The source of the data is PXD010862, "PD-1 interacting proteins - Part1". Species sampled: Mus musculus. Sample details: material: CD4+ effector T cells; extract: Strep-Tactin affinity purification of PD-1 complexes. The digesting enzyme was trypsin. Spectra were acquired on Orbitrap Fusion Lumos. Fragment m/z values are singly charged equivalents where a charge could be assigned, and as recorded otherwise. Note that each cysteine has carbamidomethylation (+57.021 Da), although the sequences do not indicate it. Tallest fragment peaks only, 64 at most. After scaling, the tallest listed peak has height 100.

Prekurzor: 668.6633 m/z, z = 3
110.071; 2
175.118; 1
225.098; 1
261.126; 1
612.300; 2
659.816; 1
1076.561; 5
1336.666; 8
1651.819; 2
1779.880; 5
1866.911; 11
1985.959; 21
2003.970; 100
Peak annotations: {"y1": 175.118, "y14": 1651.819, "y15": 1779.880, "y16": 1866.911, "b2": 225.098, "parent": 2003.970, "immonium H": 110.071}
Best candidate: HSQAVEELADQLEQTKR plus a sodium ion in place of a proton (+21.982 Da), site not determined
Confidence in the match: 0.40
Could also be: another sequence or form, 0.60